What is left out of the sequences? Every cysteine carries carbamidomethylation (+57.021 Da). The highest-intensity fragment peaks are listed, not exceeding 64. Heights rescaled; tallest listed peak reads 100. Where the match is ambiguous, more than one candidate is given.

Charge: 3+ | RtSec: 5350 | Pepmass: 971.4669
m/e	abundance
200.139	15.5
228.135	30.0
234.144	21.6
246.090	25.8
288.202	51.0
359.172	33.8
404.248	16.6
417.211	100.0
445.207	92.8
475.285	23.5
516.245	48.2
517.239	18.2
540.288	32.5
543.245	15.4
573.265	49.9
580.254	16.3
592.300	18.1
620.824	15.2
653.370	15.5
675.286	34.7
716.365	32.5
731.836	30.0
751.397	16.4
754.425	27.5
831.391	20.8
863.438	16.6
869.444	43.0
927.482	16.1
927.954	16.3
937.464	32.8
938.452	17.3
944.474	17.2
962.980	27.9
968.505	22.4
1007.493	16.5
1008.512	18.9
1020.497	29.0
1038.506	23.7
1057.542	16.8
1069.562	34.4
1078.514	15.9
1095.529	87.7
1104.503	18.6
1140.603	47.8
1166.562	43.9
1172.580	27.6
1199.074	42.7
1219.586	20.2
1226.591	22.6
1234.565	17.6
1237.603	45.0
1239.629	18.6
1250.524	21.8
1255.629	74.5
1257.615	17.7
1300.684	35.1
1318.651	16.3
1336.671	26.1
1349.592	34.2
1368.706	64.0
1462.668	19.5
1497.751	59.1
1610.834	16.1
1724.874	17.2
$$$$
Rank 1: [Gln->pyro-Glu]-QYGLAGANDWENLEIDATVDTIHDLR [90%]
Mods: cyclisation to pyroglutamate on the N-terminus
Elemental formula: C127H190N34O45
Calculated monoisotopic mass: 2911.3624 Da
Explained intensity: 49%
Bond coverage: 17 of 25
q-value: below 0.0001
Source protein: glutathione transferase (100115470, A0A7M7TEH3)
Location: 74-99
Taxon: Nasonia vitripennis
Labelled peaks:
ion	m/z
int(NL-CO)	200.139
int(NL)	228.135
y(2)	288.202
a(4)	417.211
b(4)	445.207
b(5)	516.245
y(4)	540.288
b(6)	573.265
y(5)	653.370
y(6)	754.425
y(7)	869.444
y(8)	968.505
y(17)^2+	1020.497
y(9)	1069.562
y(10)	1140.603
y(21)^2+	1199.074
y(11)-H2O	1237.603
y(11)	1255.629
y(12)	1368.706
y(13)	1497.751
y(14)	1610.834
y(15)	1724.874
Probable co-eluting peptide: NMITGTSQADCAVLIVAAGTGEFEAGISK [z=3] - y(2) 234.144, b(2) 246.090, b(3) 359.172, y(4) 404.248, y(5) 475.285, b(5) 517.239, y(7) 751.397, y(9) 937.464, y(10) 1038.506, y(11) 1095.529, y(12) 1166.562, y(14) 1336.671, b(14) 1462.668

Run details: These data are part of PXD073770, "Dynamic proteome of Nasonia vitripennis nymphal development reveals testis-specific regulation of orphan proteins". The analysed material came from Nasonia vitripennis. Cleavage enzyme: trypsin. MS instrument: Q Exactive HF.